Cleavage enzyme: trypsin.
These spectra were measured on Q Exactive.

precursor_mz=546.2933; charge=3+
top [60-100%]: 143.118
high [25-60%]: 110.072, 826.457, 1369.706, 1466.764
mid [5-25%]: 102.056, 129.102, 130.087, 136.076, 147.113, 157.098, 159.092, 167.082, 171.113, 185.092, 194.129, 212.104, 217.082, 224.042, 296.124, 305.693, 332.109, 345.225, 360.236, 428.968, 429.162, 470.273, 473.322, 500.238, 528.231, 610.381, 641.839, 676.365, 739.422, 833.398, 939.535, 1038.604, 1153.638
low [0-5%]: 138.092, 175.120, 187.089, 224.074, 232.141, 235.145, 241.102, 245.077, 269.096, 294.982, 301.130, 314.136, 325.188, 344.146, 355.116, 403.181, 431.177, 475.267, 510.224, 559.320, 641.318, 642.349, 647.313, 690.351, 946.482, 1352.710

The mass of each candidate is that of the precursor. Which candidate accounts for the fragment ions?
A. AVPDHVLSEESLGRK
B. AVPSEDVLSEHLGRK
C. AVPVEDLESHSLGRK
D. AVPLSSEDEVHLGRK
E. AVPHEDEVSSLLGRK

B, peptide AVPSEDVLSEHLGRK. Ion matches (b and y): 7 for A, 15 for B, 6 for C, 8 for D and 6 for E.

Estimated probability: 0.99
Peak labels: 102.056: immonium E, 110.072: immonium H, 129.102: y1-H2O, 130.087: y1-NH3, 143.118: a2, 147.113: y1, 157.098: internal PS-CO, 167.082: internal PS-H2O, 171.113: b2, 185.092: internal PS, 217.082: internal SE, 245.077: internal ED, 296.124: internal PSE-H2O, 305.693: y5++, 314.136: internal PSE, 332.109: internal SED, 344.146: internal EDV, 360.236: y3, 429.162: internal PSED, 431.177: internal SEDV, 470.273: y8++, 473.322: y4, 528.231: internal PSEDV, 610.381: y5, 641.318: internal PSEDVL, 641.839: y11++, 739.422: y6, 826.457: y7, 939.535: y8, 1038.604: y9, 1153.638: y10, 1369.706: y12, 1466.764: y13